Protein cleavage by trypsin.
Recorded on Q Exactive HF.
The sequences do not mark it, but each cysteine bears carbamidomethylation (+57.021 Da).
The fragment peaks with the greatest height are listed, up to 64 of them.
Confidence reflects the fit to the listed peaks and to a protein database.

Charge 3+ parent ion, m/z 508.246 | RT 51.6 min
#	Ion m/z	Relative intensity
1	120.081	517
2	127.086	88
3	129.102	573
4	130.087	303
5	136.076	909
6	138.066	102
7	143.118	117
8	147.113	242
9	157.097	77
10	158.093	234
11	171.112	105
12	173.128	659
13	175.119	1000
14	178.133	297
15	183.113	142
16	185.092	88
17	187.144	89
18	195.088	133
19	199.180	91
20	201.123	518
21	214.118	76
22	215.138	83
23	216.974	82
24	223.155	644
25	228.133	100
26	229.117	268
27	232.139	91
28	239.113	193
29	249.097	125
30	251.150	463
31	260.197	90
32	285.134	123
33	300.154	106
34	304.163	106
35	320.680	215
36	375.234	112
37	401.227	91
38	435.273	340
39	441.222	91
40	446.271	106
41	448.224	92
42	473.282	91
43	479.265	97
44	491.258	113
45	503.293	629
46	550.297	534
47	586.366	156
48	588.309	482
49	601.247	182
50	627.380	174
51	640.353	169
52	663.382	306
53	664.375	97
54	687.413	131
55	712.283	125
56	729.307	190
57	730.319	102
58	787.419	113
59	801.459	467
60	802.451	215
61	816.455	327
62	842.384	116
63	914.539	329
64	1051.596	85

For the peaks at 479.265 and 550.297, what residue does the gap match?
That is a gap of 71.032, so it matches alanine (A) (residue mass 71.037).

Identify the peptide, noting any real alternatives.
HIIDAMLQCHER
Posterior probability: 99%

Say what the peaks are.
- y1-NH3, 158.093
- y1, 175.119
- a2, 223.155
- b2, 251.150
- IDA internal, 300.154
- y2, 304.163
- y3, 441.222
- b4, 479.265
- b5, 550.297
- y4, 601.247
- y5-NH3, 712.283
- y5, 729.307
- y6, 842.384
Likely interfering peptide: VEGGQHLNVNVLSR, 3+, precursor 507.94. Ions: b2 229.117, y3 375.234, y6 687.413, y7 801.459, y8 914.539, y9 1051.596